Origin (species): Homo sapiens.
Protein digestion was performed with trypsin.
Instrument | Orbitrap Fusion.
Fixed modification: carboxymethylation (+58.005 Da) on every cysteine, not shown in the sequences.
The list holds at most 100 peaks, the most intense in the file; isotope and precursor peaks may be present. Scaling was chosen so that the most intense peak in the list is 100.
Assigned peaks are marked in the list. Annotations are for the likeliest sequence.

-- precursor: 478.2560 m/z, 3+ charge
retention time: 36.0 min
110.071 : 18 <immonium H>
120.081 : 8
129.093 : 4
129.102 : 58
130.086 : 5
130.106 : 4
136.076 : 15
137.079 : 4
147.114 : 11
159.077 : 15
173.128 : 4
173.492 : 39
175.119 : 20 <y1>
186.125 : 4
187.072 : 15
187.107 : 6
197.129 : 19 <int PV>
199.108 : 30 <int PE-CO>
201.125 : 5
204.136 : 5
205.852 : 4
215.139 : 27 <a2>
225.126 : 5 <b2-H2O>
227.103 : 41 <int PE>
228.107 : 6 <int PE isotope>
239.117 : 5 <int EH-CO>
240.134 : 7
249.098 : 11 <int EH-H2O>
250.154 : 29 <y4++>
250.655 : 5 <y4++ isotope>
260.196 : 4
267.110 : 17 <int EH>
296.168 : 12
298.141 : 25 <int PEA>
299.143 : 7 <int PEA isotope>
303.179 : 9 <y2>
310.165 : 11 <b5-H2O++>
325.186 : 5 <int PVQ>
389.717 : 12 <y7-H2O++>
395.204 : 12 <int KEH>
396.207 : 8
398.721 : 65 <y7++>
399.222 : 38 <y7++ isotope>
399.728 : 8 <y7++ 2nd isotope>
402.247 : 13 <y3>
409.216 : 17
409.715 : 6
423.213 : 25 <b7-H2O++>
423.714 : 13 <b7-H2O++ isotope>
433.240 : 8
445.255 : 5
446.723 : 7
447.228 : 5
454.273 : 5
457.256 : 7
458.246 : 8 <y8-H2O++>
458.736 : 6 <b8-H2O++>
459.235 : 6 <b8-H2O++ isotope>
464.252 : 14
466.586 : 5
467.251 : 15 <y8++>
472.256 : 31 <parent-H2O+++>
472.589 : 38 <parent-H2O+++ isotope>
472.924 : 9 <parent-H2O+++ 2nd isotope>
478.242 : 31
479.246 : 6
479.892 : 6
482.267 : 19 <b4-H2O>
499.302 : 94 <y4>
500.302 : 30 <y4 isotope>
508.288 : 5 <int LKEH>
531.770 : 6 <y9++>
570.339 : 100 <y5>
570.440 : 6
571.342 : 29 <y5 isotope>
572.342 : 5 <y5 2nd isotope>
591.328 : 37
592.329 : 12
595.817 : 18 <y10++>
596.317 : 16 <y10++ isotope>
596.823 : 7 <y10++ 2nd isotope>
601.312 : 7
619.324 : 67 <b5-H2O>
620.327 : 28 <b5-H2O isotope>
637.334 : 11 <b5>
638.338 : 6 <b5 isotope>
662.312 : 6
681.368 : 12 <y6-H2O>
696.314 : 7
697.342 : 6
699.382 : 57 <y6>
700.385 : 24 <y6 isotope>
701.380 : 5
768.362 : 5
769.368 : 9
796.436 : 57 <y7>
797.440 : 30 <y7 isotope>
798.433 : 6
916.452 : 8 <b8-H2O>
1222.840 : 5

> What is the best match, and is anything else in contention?
ELKEHPEAPVQR
Reliability: 0.99
Other candidates: none

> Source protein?
Transmembrane protein 237 (TMEM237, Q96Q45), residues 71 to 82.

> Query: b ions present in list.
b5.